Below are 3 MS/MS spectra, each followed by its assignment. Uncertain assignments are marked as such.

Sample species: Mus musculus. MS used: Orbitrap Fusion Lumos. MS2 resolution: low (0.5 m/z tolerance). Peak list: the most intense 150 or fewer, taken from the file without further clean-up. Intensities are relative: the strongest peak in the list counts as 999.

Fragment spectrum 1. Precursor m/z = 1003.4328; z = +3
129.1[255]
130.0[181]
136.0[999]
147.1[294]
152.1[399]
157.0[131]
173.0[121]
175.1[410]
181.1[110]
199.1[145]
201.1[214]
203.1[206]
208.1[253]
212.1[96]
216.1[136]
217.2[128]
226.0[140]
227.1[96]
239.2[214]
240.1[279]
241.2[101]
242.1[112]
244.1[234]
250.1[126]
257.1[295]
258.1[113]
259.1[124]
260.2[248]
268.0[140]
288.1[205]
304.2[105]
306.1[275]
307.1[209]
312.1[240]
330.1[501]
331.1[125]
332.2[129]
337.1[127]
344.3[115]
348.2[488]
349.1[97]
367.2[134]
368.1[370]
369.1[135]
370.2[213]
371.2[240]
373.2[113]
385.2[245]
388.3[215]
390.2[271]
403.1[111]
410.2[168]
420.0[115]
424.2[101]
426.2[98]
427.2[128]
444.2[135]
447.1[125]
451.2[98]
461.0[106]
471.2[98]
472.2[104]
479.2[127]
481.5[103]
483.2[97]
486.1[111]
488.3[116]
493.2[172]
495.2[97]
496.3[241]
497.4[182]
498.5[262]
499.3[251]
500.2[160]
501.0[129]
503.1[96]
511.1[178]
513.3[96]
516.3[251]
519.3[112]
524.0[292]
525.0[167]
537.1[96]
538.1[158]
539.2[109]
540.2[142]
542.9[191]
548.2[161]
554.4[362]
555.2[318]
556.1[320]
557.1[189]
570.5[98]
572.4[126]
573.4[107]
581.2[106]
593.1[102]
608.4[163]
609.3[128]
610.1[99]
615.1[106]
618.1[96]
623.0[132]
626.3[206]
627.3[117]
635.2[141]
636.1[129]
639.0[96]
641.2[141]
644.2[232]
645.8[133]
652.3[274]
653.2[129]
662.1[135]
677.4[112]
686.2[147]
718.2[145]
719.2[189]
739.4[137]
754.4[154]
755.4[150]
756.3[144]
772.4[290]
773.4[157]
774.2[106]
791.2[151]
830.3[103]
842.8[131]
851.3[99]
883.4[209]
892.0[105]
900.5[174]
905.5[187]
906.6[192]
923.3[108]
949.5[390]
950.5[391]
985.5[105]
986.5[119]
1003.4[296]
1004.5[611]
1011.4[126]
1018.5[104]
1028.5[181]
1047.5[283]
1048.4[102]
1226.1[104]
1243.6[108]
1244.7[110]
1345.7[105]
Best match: MAEESSSSSSSSS(+79.97)PTAATSQQQQQQQLK (doubtful) / MAEESSSSSSSSSPTAATS(+79.97)QQQQQQQLK (doubtful) / MAEESSS(+79.97)SSSSSSPTAATSQQQQQQQLK (doubtful) / MAEESSSS(+79.97)SSSSSPTAATSQQQQQQQLK (doubtful)
The doubt is over which residue is modified.
Explained peaks (top candidate): y1 at 147.1 | a2 at 175.1 | b2 at 203.1 | y2 at 260.2 | a3 at 304.2 | b3 at 332.2 | y3 at 388.3 | y4 at 516.3 | b5 at 548.2 | b6 at 635.2 | y5 at 644.2 | y6 at 772.4 | y6 M+1 at 773.4 | b18^2+ or y7-17 at 883.4 | y7 at 900.5 | y8 at 1028.5 | y10 at 1243.6

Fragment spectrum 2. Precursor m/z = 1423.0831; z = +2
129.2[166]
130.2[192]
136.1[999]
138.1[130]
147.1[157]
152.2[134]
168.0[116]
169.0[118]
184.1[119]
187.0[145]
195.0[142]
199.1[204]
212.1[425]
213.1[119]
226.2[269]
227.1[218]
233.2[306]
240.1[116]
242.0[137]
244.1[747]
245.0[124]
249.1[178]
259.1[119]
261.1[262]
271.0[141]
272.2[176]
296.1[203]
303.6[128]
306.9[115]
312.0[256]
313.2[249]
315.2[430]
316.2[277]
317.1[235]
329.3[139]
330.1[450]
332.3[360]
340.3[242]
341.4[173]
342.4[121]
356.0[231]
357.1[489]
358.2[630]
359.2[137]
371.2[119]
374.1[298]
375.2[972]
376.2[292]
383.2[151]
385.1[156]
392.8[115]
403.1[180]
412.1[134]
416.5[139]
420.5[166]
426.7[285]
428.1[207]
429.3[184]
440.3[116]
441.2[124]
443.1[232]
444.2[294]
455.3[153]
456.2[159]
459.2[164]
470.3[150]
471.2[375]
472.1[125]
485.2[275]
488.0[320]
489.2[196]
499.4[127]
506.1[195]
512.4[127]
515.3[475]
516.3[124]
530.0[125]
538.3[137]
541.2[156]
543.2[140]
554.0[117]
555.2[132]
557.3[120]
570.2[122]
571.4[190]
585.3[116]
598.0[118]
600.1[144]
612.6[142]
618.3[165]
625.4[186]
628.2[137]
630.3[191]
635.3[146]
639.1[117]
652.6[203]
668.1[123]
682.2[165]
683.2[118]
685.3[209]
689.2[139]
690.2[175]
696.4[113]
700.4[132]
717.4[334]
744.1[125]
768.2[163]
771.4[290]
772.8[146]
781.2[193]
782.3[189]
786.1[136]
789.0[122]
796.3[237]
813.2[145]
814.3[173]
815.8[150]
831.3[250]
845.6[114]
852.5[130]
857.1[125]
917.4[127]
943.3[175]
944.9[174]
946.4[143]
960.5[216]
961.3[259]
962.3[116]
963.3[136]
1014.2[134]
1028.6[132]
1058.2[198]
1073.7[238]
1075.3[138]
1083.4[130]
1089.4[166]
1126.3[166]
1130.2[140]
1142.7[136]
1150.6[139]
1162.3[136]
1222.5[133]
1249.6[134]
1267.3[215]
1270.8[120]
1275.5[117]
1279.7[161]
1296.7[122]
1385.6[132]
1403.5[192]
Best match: NPYLLSEEEDGDGDAS(+79.97)IENSDAEAPK (fairly confident) / NPYLLS(+79.97)EEEDGDGDASIENSDAEAPK (doubtful)
The doubt is over which residue is modified.
Modified residues: phosphorylation on S16 | Chemical formula: C114H174N29O54P | Calculated mass: 2844.1499 Da | Explained intensity: 28% | Bonds covered: 11 of 25 | Protein: Ribosome quality control complex subunit NEMF (Nemf, Q8CCP0) | Residues: 412-437
Explained peaks (top candidate): imm. Y at 136.1 | y1 at 147.1 | a2 at 184.1 | b2-17 at 195.0 | b2 at 212.1 | y2 at 244.1 | y3 at 315.2 | b3-18 at 357.1 | b3-17 at 358.2 | b3-17 M+1 at 359.2 | b3 at 375.2 | b3 M+1 at 376.2 | y4 at 444.2 | b4-18 at 470.3 | b4-17 at 471.2 | b4-17 M+1 at 472.1 | y5 at 515.3 | y5 M+1 at 516.3 | y6 at 630.3 | y7 at 717.4 | b8 at 946.4 | y9 at 960.5 | y11-18 at 1222.5 | y14-98 at 1385.6

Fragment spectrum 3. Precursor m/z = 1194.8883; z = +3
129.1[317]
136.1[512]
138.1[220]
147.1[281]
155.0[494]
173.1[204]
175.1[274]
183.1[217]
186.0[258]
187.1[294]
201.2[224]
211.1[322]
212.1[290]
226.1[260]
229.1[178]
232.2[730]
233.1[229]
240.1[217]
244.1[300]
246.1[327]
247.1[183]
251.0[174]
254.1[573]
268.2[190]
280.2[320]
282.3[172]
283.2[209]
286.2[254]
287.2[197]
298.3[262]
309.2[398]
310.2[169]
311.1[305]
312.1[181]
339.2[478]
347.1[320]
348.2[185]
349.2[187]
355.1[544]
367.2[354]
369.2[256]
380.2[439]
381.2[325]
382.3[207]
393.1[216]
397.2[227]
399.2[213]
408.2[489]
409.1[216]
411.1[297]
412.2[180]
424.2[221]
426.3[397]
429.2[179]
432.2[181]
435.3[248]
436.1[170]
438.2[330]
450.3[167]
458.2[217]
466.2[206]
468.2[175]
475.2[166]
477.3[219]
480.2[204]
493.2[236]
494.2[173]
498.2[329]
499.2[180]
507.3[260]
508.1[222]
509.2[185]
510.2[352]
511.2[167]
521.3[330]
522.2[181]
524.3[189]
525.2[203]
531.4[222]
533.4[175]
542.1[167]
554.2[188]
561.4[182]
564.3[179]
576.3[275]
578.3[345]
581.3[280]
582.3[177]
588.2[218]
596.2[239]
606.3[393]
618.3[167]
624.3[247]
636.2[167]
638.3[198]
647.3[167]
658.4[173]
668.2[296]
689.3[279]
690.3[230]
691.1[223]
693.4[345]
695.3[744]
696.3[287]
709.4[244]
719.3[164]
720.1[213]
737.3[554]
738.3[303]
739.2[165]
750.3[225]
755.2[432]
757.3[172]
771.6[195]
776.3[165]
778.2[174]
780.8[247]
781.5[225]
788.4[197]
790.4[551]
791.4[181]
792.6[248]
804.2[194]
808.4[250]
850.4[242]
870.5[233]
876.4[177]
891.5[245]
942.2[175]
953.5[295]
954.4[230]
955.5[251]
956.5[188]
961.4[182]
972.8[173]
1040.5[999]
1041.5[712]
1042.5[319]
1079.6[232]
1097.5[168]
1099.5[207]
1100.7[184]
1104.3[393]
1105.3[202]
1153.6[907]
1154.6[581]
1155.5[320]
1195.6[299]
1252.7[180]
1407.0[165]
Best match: S(+79.97)LDGAPIGVVDQS(+79.97)PPGEGSVPGPGVISYTTIQDGR (leaning) / S(+79.97)LDGAPIGVVDQSPPGEGS(+79.97)VPGPGVISYTTIQDGR (doubtful)
The doubt is over which residue is modified.
Protein: Band 4.1-like protein 2 (Epb41l2, O70318) | Residues: 543-577
Explained peaks (top candidate): imm. Y at 136.1 | y1 at 175.1 | b2-98 at 183.1 | y2 at 232.2 | y3 at 347.1 | b4-98 at 355.1 | b5-98 at 426.3 | y4-17 at 458.2 | y4 at 475.2 | y6 at 689.3 | b8-98 at 693.4 | y7 at 790.4 | b10-98 at 891.5 | y8 at 953.5 | y8 M+1 at 954.4 | y9 at 1040.5 | y9 M+1 at 1041.5 | y10 at 1153.6 | y10 M+1 at 1154.6 | y11 at 1252.7